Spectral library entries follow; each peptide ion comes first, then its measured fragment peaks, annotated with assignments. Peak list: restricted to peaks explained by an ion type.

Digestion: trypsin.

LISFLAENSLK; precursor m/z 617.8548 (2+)
102.056;0.04 "immonium E"
120.080;0.16 "immonium F"
147.112;0.08 "y1+"
199.180;0.78 "a2+"
207.113;0.13 "internal-SF-CO"
227.173;0.24 "b2+"
235.108;0.08 "internal-SF"
296.197;0.06 "b3-H2O+"
330.180;0.04 "internal-ISF-H2O"
348.191;0.08 "internal-ISF"
419.228;0.03 "internal-SFLA"
461.276;0.12 "b4+"
590.314;0.11 "y5+"
661.351;0.36 "y6+"
774.436;0.30 "b7+"
921.508;0.18 "y8+"
990.524;0.09 "y9-H2O+"
1008.535;1.00 "y9+"
1121.616;0.07 "y10+"
P(correct): 0.99

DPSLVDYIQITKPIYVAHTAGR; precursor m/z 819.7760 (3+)
101.071;0.05 "immonium Q"
136.075;0.12 "immonium Y"
211.143;0.06 "internal-PI"
214.128;0.07 "y2-H2O+"
242.148;0.07 "internal-IQ"
282.109;0.29 "b3-H2O+"
300.119;0.22 "b3+"
378.166;0.15 "internal-VDY"
392.184;0.06 "internal-DYI"
395.193;0.15 "b4-H2O+"
413.203;0.08 "b4+"
512.273;0.08 "b5+"
520.243;0.06 "internal-DYIQ"
541.285;0.06 "y5+"
612.321;0.09 "y6+"
711.390;0.08 "y7+"
790.369;0.08 "b7+"
874.455;0.14 "y8+"
903.444;0.04 "b8+"
1084.588;1.00 "y10+"
1212.687;0.13 "y11+"
1313.732;0.25 "y12+"
1426.814;0.06 "y13+"
1536.861;0.11 "y14-H2O+"
1554.877;0.12 "y14+"
1667.960;0.12 "y15+"
1831.024;0.15 "y16+"
1946.050;0.42 "y17+"
2045.120;0.50 "y18+"
2158.206;0.15 "y19+"
2245.238;0.18 "y20+"
P(correct): 0.99

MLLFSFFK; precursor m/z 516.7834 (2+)
104.053;0.27 "immonium M"
120.081;0.24 "immonium F"
129.101;0.14 "y1-H2O+"
147.113;0.10 "y1+"
217.137;1.00 "a2+"
233.165;0.04 "internal-LF-CO"
235.108;0.05 "internal-FS"
245.132;0.29 "b2+"
261.158;0.07 "internal-LF"
330.181;0.03 "internal-LFS-H2O"
348.191;0.05 "internal-LFS"
358.215;0.11 "b3+"
364.166;0.06 "internal-FSF-H2O"
382.177;0.06 "internal-FSF"
441.252;0.11 "y3+"
528.281;0.16 "y4+"
675.351;0.40 "y5+"
788.435;0.84 "y6+"
901.519;0.28 "y7+"
P(correct): 0.99

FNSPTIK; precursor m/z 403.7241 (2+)
120.081;1.00 "immonium F"
234.122;0.02 "a2+"
245.092;0.07 "b2-NH3+"
260.198;0.05 "y2+"
262.119;0.07 "b2+"
268.129;0.03 "internal-SPT-H2O"
286.141;0.03 "internal-SPT"
361.245;0.03 "y3+"
458.293;0.14 "y4+"
545.331;0.21 "y5+"
642.338;0.23 "y6-NH3+"
659.371;0.22 "y6+"
P(correct): 0.99